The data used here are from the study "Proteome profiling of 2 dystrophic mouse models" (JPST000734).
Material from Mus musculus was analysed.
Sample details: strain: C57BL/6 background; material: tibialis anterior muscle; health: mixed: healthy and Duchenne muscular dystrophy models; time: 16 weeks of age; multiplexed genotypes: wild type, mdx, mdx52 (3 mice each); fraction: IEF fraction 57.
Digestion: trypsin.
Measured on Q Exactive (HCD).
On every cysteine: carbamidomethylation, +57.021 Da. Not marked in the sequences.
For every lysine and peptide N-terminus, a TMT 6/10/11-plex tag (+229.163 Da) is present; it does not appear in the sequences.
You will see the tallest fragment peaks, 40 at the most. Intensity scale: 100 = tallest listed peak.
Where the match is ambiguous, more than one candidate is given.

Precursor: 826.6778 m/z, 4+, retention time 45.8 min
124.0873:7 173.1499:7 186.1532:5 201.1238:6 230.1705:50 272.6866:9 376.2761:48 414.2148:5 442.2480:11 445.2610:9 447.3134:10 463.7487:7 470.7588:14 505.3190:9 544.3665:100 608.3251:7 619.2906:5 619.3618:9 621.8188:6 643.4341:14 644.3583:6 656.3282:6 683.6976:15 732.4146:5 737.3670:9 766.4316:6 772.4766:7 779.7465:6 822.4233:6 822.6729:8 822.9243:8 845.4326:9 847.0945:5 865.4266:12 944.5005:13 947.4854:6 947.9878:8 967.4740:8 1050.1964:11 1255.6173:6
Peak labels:
| m/z | ion |
|---|---|
| 376.2761 | y1 |
| 505.3190 | y2 |
| 619.3618 | y3 |
| 766.4316 | y4 |
| 1255.6173 | y8 |
| 445.2610 | b2 |
| 608.3251 | b3 |
| 737.3670 | b4 |
| 865.4266 | b5 |
| 683.6976 | b13^3+ |
| 967.4740 | y5-NH3 |
| 822.4233 | precursor-NH3^4+ |
| 230.1705 | tag ion |
| 822.6729 | precursor-NH3^4+ 13C |
| 822.9243 | precursor-NH3^4+ 13C2 |
Proposed peptide: SQYEQLAEQNRKDAEAW(diox)FNEK [35%]; or none of these [65%]
Precursor neutral mass: 3302.682 Da